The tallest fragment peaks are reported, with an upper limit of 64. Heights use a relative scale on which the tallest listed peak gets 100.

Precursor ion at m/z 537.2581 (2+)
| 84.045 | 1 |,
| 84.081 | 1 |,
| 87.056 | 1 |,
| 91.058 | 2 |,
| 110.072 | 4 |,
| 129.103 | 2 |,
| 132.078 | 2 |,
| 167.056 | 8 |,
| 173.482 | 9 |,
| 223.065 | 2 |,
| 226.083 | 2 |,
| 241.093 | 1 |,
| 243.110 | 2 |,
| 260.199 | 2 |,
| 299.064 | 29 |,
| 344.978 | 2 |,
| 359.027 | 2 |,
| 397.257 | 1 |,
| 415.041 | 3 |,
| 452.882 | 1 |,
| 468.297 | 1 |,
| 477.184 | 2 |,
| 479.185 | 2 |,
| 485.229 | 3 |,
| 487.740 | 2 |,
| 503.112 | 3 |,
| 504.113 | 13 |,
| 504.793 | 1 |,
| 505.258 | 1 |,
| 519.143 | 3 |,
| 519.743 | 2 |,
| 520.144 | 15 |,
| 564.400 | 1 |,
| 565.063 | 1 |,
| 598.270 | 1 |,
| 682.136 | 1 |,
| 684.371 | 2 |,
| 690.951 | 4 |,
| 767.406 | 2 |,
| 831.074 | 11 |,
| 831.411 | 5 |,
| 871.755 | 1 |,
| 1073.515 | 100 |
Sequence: NQM(ox)SEAHKL (probable)
Modified residues: oxidation on M3 | Molecular formula: C43H72N14O16S | Precursor error: +4.2 ppm | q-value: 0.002 | From protein: Anaphase-promoting complex subunit 5 (ANAPC5, Q9UJX4) | Location: 555-563 | Residues the ladder does not order: N1-Q2, K8-L9
Ion assignments: precursor at 1073.515, y7 at 831.411, imm. H at 110.072, y6 at 684.371, b4 at 477.184, b2 at 243.110, b2-NH3 at 226.083, y2 at 260.199, y7-CH4SO at 767.406, imm. K-NH3 at 84.081, y3 at 397.257, a1 at 87.056, imm. E-H2O at 84.045, precursor-CH4SO^2 at 505.258, y4 at 468.297

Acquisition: The sample was prepared from Homo sapiens. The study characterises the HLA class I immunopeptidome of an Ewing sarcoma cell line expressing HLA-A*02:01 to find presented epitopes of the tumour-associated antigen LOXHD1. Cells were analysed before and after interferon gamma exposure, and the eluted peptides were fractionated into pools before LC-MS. Recorded for this sample: run type: fraction series; strain: SK-N-MC expressing HLA-A*02:01; material: cells; health: Ewing sarcoma; treatment: untreated; extract: HLA class I peptides (bb7.2 immunoprecipitation); fraction: 1. No digest: the peptides were measured without adding a protease. Mass spectrometer: Orbitrap Fusion.